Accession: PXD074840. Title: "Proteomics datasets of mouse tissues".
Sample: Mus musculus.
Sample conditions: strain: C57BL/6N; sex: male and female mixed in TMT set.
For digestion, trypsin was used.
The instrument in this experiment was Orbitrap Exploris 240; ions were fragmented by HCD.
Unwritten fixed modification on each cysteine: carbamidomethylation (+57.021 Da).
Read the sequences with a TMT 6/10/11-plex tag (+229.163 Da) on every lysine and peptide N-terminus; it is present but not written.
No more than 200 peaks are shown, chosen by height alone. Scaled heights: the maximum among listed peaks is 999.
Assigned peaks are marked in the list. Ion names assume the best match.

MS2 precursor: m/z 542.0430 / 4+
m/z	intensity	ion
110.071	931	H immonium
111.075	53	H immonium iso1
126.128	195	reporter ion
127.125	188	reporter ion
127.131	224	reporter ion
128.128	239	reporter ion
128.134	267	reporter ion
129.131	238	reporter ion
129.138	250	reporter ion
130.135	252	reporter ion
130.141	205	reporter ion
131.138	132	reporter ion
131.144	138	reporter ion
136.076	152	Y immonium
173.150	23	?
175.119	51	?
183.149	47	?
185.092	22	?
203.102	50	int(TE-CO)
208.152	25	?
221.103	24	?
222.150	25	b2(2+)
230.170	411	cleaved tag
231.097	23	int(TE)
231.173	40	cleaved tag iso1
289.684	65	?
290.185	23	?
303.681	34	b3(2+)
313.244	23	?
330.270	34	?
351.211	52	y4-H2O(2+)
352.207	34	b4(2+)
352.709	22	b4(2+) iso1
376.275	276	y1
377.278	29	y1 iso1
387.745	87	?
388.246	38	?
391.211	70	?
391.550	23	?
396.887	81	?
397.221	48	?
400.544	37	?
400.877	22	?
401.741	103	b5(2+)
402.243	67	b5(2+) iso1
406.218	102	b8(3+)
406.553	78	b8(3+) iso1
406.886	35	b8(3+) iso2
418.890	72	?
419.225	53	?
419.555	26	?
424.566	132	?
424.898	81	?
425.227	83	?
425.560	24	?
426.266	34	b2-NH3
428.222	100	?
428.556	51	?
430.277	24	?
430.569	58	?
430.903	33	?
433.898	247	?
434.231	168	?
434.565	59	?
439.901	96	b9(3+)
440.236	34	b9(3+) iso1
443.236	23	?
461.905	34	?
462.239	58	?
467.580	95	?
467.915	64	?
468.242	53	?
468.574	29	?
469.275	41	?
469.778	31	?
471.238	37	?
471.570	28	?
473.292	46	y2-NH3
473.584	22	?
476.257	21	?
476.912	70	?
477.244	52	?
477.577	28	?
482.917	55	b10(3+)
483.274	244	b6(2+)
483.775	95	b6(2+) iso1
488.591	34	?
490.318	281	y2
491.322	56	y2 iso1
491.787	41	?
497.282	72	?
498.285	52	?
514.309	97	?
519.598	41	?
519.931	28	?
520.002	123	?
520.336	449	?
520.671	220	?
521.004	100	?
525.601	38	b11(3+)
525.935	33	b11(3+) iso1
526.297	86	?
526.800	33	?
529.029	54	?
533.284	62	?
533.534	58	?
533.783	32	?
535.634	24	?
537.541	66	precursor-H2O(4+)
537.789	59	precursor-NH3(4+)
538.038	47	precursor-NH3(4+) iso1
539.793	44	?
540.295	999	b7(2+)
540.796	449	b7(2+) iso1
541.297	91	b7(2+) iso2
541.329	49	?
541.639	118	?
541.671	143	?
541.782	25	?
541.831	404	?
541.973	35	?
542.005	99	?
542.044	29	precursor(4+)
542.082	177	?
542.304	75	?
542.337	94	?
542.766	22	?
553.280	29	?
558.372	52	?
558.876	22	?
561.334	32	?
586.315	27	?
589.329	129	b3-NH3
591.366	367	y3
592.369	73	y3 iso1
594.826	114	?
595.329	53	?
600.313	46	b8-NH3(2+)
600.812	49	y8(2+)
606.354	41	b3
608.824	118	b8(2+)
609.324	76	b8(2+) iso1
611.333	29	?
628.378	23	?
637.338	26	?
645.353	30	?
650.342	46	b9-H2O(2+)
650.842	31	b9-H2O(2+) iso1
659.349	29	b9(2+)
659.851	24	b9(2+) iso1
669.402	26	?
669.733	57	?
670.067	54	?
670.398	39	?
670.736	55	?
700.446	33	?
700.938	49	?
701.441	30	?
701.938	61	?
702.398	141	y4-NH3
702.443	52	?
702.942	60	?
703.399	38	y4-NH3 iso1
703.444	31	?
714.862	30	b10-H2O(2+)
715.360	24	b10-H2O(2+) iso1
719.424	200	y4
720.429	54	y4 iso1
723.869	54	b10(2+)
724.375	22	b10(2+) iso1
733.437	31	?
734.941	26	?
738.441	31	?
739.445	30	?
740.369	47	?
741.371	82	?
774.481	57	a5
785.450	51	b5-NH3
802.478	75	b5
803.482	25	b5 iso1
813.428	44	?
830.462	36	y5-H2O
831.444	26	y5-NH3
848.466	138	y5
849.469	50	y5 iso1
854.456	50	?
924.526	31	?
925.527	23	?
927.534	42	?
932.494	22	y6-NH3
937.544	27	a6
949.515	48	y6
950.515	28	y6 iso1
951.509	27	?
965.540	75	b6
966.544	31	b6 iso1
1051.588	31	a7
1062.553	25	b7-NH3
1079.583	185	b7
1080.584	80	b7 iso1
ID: RGYPVYNHTEQTNK
ID confidence: firm, 99%
Modifications: only the fixed ones
Molecular formula: C90[13C]8H151N25[15N]2O28
Calculated mass: 2164.1431 Da
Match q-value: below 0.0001
Source protein: Glycine N-acyltransferase-like protein (Gm4952, Q5FW57)
Residues: 257-270
Species: Mus musculus